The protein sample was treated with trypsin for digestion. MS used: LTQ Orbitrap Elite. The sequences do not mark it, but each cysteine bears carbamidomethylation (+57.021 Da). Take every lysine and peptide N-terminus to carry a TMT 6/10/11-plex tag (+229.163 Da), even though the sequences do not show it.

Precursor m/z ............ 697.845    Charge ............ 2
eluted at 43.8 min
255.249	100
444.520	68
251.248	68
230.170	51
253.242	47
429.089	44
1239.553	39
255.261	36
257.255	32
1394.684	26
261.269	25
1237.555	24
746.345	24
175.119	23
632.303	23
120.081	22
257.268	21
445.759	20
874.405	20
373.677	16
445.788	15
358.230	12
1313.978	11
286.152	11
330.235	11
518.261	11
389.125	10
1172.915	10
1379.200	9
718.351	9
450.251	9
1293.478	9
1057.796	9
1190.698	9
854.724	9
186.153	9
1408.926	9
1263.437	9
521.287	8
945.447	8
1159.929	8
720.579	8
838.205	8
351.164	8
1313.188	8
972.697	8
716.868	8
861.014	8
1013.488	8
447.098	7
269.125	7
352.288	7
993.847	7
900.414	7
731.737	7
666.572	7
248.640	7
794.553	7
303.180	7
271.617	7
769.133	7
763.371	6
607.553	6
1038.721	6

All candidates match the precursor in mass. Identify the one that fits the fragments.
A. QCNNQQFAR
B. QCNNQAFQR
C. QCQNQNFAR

Answer: B

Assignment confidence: 0.99
Peak annotations: 230.17 tag ion, 1394.68 parent, 746.35 b4, 175.12 y1, 632.30 b3, 120.08 immonium F, 874.41 b5, 373.68 y6-NH3²⁺, 358.23 b1, 286.15 y2-NH3, 330.24 a1, 518.26 b2, 718.35 a4, 450.25 y3, 521.29 y4, 945.45 b6, 303.18 y2, 763.37 y6